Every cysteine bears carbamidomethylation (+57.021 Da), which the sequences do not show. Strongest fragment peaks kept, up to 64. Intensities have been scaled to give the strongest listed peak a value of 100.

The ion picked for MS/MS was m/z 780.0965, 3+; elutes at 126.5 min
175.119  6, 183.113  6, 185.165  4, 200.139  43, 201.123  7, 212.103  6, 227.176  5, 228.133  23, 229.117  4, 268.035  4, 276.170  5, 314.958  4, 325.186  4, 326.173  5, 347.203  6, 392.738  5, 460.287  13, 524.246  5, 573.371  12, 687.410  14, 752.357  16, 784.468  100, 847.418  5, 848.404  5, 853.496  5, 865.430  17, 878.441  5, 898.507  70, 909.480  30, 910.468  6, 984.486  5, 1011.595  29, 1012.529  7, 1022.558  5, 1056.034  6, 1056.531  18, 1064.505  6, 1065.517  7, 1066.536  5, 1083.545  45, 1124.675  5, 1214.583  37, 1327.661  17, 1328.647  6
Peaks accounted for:
ion	m/z
y_1	175.119
y_2	276.170
y_3	347.203
y_4	460.287
y_5	573.371
y_6	687.410
y_7	784.468
y_7^2	392.738
y_8	898.507
y_9	1011.595
y_10	1124.675
b_2	229.117
b_7	752.357
b_8	865.430
b_10	1083.545
b_11	1214.583
b_12	1327.661
b_8-18	847.418
a_2	201.123
int. LN-28	200.139
int. NP	212.103
int. LL	227.176
int. LN	228.133
int. LNP	325.186
Assignment: EVGTEHVLFAMLLNPNLLATR - 90%
Chemical formula: C105H172N28O30S; Theoretical neutral mass: 2337.2515 Da; Explained intensity: 77%; Backbone bonds with an ion: 14 of 20; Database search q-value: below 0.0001; Precursor neutral mass: 2337.268 Da; Order not shown by the fragments: E1-V2, G3-V7, F9-A10

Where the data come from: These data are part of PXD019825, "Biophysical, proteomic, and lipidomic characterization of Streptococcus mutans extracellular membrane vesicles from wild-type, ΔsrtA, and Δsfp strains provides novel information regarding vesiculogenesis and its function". Taxon: Streptococcus mutans serotype C. Experimental condition: material: cytoplasmic membrane; medium: Terleckyj defined medium; genotype: sfp deletion. Digestion was done with trypsin. MS/MS acquired on Q Exactive HF.